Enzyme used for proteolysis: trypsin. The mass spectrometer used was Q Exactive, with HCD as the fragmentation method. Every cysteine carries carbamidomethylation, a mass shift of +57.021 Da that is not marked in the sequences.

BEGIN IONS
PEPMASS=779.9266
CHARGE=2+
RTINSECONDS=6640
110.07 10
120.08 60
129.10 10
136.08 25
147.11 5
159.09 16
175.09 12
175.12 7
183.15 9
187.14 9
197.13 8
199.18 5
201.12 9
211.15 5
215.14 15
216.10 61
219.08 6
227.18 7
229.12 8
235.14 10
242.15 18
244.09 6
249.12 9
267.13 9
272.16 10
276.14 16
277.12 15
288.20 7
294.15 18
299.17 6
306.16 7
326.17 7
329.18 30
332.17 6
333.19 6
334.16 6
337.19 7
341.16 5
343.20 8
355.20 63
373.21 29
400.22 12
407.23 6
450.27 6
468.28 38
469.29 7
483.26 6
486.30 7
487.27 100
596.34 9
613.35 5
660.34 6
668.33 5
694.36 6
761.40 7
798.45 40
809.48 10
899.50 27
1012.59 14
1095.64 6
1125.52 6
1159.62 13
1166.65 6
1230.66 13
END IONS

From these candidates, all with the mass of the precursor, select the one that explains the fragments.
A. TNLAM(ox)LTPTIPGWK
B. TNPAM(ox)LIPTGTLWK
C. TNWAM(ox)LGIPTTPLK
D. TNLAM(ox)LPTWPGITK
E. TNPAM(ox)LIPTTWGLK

Select A (TNLAM(ox)LTPTIPGWK). Matching the b and y ions to the spectrum gives 12 for A, 3 for B, 2 for C, 9 for D and 2 for E.

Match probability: 99%
Assignments: 487.27 [y4], 216.10 [b2], 798.45 [y7], 329.18 [b3], 899.50 [y8], 159.09 [imm(W)], 1012.59 [y9], 1230.66 [y11], 1159.62 [y10], 400.22 [b4], 129.10 [y1-H2O], 596.34 [b6-CH4SO], 332.17 [int(LAM(ox))], 333.19 [y2], 660.34 [b6], 299.17 [int(NLA)], 483.26 [b5-CH4SO], 341.16 [int(PGW)], 147.11 [y1]